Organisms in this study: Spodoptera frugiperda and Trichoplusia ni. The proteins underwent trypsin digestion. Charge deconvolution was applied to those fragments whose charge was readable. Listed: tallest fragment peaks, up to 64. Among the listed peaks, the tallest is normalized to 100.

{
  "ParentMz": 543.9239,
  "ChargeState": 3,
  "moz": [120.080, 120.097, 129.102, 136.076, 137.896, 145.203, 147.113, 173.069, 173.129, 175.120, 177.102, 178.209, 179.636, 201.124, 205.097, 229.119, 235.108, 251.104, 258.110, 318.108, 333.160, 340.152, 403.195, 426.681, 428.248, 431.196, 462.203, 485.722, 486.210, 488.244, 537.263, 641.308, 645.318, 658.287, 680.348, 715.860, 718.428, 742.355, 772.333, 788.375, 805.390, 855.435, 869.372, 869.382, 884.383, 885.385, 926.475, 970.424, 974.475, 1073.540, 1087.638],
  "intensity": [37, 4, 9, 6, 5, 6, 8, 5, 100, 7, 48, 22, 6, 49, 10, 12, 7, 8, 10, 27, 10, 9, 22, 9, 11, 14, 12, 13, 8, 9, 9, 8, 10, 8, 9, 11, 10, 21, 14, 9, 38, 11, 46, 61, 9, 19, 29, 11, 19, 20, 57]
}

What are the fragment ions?
147.113 (y1), 658.287 (y5), 772.333 (y6), 869.382 (y7), 970.424 (y8), 485.722 (y8^2), 205.097 (b2), 333.160 (b3), 462.203 (b4), 129.102 (y1-H2O), 805.390 (y7-CH4SO), 426.681 (y7-NH3^2), 177.102 (a2), 120.080 (imm(F)), 136.076 (imm(Y))

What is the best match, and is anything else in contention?
GFQEVVTPNM(ox)YNSK 99%

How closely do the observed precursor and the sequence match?
Against the calculated m/z of 543.9241, the error is -0.4 ppm.